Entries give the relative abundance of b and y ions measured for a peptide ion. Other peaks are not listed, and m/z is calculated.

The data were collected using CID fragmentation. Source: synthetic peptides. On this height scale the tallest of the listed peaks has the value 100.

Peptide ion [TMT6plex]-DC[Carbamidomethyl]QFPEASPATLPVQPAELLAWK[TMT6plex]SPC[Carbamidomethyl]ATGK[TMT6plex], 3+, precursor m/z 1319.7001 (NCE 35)
• 376.276/2 = y1
• 433.297/5 = y2
• 505.228/7 = b2
• 534.345/4 = y3
• 605.382/5 = y4
• 633.286/13 = b3
• 653.881/6 = y8^2+
• 746.921/13 = y9^2+
• 765.413/4 = y5
• 780.355/37 = b4
• 782.440/13 = y10^2+
• 838.982/5 = y11^2+
• 862.465/29 = y6
• 877.408/5 = b5
• 895.524/4 = y12^2+
• 949.497/47 = y7
• 960.045/1 = y13^2+
• 995.563/1 = y14^2+
• 1006.450/18 = b6
• 1044.090/59 = y15^2+
• 1077.487/29 = b7
• 1108.119/11 = y16^2+
• 1157.653/7 = y17^2+
• 1164.519/60 = b8
• 1206.180/100 = y18^2+
• 1262.722/34 = y19^2+
• 1306.755/13 = y8
• 1332.609/4 = b10
• 1348.764/2 = y21^2+
• 1397.291/57 = y22^2+
• 1433.657/11 = b11
• 1440.807/25 = y23^2+
• 1476.325/18 = y24^2+
• 1492.835/24 = y9
• 1504.801/66 = b23^2+
• 1540.846/13 = y25^2+
• 1546.741/51 = b12
• 1548.318/48 = b24^2+
• 1563.872/24 = y10
• 1589.373/71 = y26^2+
• 1596.844/2 = b25^2+
• 1643.794/4 = b13
• 1662.907/8 = y27^2+
• 1676.956/6 = y11
• 1712.378/4 = b27^2+
• 1726.936/5 = y28^2+
• 1742.862/10 = b14
• 1762.901/11 = b28^2+
• 1790.040/5 = y12
• 1791.412/8 = b29^2+
• 1806.952/8 = y29^2+
• 1870.921/20 = b15
• 1990.120/4 = y14

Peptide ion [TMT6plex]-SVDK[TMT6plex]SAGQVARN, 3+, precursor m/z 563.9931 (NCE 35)
• 230.137/16 = y4^2+
• 317.202/8 = b1
• 416.271/4 = b2
• 444.781/20 = b4^2+
• 459.267/4 = y4
• 488.297/24 = b5^2+
• 523.816/60 = b6^2+
• 531.298/100 = b3
• 552.327/24 = b7^2+
• 580.341/76 = y9^2+
• 587.326/4 = y5
• 616.356/52 = b8^2+
• 637.854/8 = y10^2+
• 644.347/8 = y6
• 665.890/40 = b9^2+
• 687.389/16 = y11^2+
• 701.409/40 = b10^2+
• 715.385/8 = y7
• 802.417/4 = y8

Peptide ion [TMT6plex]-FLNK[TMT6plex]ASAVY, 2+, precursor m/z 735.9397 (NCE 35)
• 377.239/5 = b1
• 481.315/8 = b4^2+
• 490.323/4 = b2
• 516.834/16 = b5^2+
• 560.350/26 = b6^2+
• 595.869/82 = b7^2+
• 604.366/3 = b3
• 645.403/100 = b8^2+
• 867.514/3 = y6
• 961.624/1 = b4
• 981.557/5 = y7
• 1032.661/1 = b5
• 1094.641/5 = y8
• 1190.730/1 = b7

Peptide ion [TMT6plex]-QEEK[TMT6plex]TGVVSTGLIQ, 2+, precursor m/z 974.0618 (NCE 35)
• 487.271/2 = b2
• 531.314/1 = y5
• 615.858/4 = b7^2+
• 616.314/7 = b3
• 618.346/7 = y6
• 665.393/5 = b8^2+
• 666.408/5 = y11^2+
• 708.909/3 = b9^2+
• 717.414/3 = y7
• 759.432/8 = b10^2+
• 787.943/18 = b11^2+
• 795.451/2 = y13^2+
• 816.483/7 = y8
• 844.485/65 = b12^2+
• 873.504/9 = y9
• 901.027/100 = b13^2+
• 1074.620/5 = b5
• 1131.641/1 = b6
• 1230.709/5 = b7
• 1329.778/6 = b8
• 1331.810/2 = y11
• 1416.810/1 = b9
• 1460.852/1 = y12
• 1687.963/1 = b12

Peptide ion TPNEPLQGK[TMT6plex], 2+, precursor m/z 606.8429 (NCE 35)
• 199.108/4 = b2
• 313.151/3 = b3
• 337.724/2 = y4^2+
• 376.276/8 = y1
• 386.250/38 = y5^2+
• 433.297/37 = y2
• 442.193/37 = b4
• 450.771/4 = y6^2+
• 507.793/7 = y7^2+
• 539.246/2 = b5
• 556.319/21 = y8^2+
• 561.356/21 = y3
• 652.330/5 = b6
• 674.440/5 = y4
• 771.493/100 = y5
• 780.389/8 = b7
• 837.410/2 = b8
• 900.535/7 = y6
• 1014.578/4 = y7

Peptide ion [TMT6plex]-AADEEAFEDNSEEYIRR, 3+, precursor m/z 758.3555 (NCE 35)
• 301.207/4 = b1
• 304.187/11 = y4^2+
• 331.220/2 = y2
• 368.709/14 = y5^2+
• 372.244/5 = b2
• 433.230/3 = y6^2+
• 444.304/2 = y3
• 476.746/5 = y7^2+
• 487.271/29 = b3
• 533.767/100 = y8^2+
• 591.281/25 = y9^2+
• 607.367/4 = y4
• 616.314/11 = b4
• 655.802/3 = y10^2+
• 729.336/4 = y11^2+
• 736.410/19 = y5
• 745.357/27 = b5
• 764.855/4 = y12^2+
• 816.394/28 = b6
• 829.376/12 = y13^2+
• 865.453/1 = y6
• 893.898/46 = y14^2+
• 951.411/6 = y15^2+
• 952.485/3 = y7
• 963.462/13 = b7
• 986.930/12 = y16^2+
• 1049.974/53 = b16^2+
• 1066.528/4 = y8
• 1092.505/15 = b8
• 1181.555/1 = y9
• 1207.532/37 = b9
• 1321.575/2 = b10
• 1408.607/1 = b11
• 1537.649/3 = b12
• 1666.692/3 = b13
• 1942.839/1 = b15

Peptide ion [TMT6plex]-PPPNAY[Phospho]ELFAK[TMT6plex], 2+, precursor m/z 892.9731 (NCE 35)
• 327.223/6 = b1
• 376.276/100 = y1
• 424.276/2 = b2
• 447.313/63 = y2
• 540.272/2 = y6^2+
• 575.791/2 = y7^2+
• 594.381/48 = y3
• 632.812/2 = y8^2+
• 635.371/55 = b4
• 681.339/6 = y9^2+
• 706.409/21 = b5
• 707.465/56 = y4
• 729.865/50 = y10^2+
• 836.508/28 = y5
• 949.438/16 = b6
• 1078.481/47 = b7
• 1079.538/38 = y6
• 1150.575/55 = y7
• 1191.565/38 = b8
• 1264.618/29 = y8
• 1338.633/76 = b9
• 1361.670/51 = y9
• 1409.670/66 = b10
• 1458.723/96 = y10

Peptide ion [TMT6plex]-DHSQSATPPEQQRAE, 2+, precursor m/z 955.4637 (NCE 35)
• 345.197/64 = b1
• 375.199/14 = y3
• 482.256/28 = b2
• 503.257/6 = y4
• 528.259/6 = y9^2+
• 569.288/11 = b3
• 631.316/75 = y5
• 640.309/6 = b10^2+
• 671.323/3 = y12^2+
• 697.347/56 = b4
• 760.358/36 = y6
• 783.369/19 = y14^2+
• 784.379/36 = b5
• 846.419/50 = b13^2+
• 855.416/81 = b6
• 857.411/47 = y7
• 881.937/100 = b14^2+
• 1053.516/14 = b8
• 1055.512/47 = y9
• 1126.549/25 = y10
• 1150.569/6 = b9
• 1213.581/69 = y11
• 1279.612/33 = b10
• 1341.639/19 = y12
• 1407.670/8 = b11
• 1428.671/44 = y13
• 1535.729/11 = b12
• 1565.730/75 = y14

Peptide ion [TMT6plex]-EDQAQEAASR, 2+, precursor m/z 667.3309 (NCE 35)
• 262.151/3 = y2
• 331.167/8 = y6^2+
• 333.188/4 = y3
• 359.213/18 = b1
• 404.225/36 = y4
• 430.715/1 = y8^2+
• 474.240/100 = b2
• 533.268/5 = y5
• 602.298/72 = b3
• 661.326/1 = y6
• 673.335/16 = b4
• 732.363/14 = y7
• 801.394/23 = b5
• 860.422/80 = y8
• 930.437/54 = b6
• 975.449/26 = y9
• 1001.474/21 = b7
• 1072.511/16 = b8
• 1159.543/16 = b9

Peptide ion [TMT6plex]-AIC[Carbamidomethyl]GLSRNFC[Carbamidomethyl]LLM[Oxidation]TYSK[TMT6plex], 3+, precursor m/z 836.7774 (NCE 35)
• 376.276/33 = y1
• 463.308/67 = y2
• 626.371/67 = y3
• 704.855/67 = b10^2+
• 727.419/67 = y4
• 761.386/100 = y10^2+
• 817.939/100 = b12^2+
• 891.457/33 = b13^2+

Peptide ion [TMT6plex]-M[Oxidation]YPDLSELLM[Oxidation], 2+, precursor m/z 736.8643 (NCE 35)
• 279.137/34 = y2
• 377.206/5 = b1
• 392.221/17 = y3
• 521.264/10 = y4
• 540.269/17 = b2
• 608.296/17 = y5
• 721.380/2 = y6
• 752.349/5 = b4
• 865.433/39 = b5
• 933.460/10 = y8
• 952.465/22 = b6
• 1081.507/78 = b7
• 1194.591/100 = b8
• 1307.675/78 = b9